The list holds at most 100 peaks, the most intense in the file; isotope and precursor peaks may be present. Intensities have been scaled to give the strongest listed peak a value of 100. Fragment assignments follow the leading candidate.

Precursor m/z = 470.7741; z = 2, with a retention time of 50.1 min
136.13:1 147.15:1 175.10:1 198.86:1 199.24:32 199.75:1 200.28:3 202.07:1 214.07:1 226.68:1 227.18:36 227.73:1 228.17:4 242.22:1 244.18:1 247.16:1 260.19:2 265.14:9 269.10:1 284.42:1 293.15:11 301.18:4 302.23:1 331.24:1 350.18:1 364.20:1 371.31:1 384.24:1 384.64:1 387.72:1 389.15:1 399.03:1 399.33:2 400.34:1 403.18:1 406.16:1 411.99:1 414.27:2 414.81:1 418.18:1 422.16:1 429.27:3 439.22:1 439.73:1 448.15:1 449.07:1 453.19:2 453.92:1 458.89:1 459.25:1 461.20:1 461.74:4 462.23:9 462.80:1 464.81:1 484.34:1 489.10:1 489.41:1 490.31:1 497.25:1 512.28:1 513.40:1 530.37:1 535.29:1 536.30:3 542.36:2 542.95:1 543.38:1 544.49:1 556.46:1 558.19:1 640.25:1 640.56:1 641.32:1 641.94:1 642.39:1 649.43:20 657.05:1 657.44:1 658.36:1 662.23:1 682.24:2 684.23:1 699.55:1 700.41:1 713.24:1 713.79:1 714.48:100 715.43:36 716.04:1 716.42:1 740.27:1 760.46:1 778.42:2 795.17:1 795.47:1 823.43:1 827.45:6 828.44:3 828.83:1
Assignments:
301.18	y3
429.27	y4
542.36	y5
714.48	y7
827.45	y8
227.18	b2
199.24	a2
461.74	prec-H2O++
715.43	y7 isotope
828.44	y8 isotope
Suggested sequence: ILGDIQGPK
Posterior probability: 99%
Modified residues: none
Elemental formula: C42H73N11O13
Calculated monoisotopic mass: 939.5389 Da
Explained intensity: 64%
Cleavages seen: 5 of 8
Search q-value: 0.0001
Protein match: Pyruvate kinase (AB1Y20_019140, A0AB34JQV2)
Measured neutral mass: 939.534 Da
Residues the ladder does not order: G3-D4, G7-K9

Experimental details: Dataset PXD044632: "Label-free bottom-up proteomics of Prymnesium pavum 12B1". The sample analysed here came from Prymnesium parvum. Experimental condition: strain: 12B1; material: lyophilized cell pellet; extract: tryptic peptides (urea/SDS lysate). The proteins were cleaved with trypsin. The peptide ions were fragmented by CID; the mass spectrometer was Orbitrap Fusion. Low-resolution MS/MS; allow 0.5 m/z on fragment masses.